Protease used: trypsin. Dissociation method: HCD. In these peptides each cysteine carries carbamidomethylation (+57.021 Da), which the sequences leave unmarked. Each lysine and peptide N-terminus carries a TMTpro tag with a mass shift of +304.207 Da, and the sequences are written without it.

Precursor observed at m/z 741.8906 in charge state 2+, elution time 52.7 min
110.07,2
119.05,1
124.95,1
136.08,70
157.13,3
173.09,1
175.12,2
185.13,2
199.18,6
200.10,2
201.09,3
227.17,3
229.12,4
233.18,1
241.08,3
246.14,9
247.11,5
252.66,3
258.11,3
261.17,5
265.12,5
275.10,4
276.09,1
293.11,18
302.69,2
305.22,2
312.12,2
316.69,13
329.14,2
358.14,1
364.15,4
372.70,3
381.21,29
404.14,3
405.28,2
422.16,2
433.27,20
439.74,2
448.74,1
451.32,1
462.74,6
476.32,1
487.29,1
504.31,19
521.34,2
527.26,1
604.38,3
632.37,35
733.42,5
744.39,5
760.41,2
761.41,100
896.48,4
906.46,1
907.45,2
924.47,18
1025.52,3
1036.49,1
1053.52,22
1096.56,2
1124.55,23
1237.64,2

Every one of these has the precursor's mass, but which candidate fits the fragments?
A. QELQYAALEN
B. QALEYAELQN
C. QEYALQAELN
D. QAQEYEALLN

Candidate D. The b and y ions that match come to 1 for A, 2 for B, 3 for C and 9 for D.

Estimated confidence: 99%
What each peak is: b4 (761.41), imm Y (136.08), b3 (632.37), b7 (1124.55), b6 (1053.52), b1 (433.27), b2 (504.31), EY internal (293.11), b5 (924.47), y2 (246.14), LL-CO internal (199.18), a4 (733.42), b4-NH3 (744.39), EY-CO internal (265.12), YEA internal (364.15), y2-NH3 (229.12), EY-H2O internal (275.10), a5 (896.48), QE internal (258.11), a6 (1025.52), LL internal (227.17), a3 (604.38), EYE-H2O internal (404.14), EA internal (201.09), AL-CO internal (157.13), intact tag (305.22), AL internal (185.13), AQ internal (200.10), a7 (1096.56), EYE internal (422.16), a1 (405.28), b5-NH3 (907.45), AQE internal (329.14), b8 (1237.64), b2-NH3 (487.29), EA-CO internal (173.09), a2 (476.32), b6-NH3 (1036.49), b5-H2O (906.46)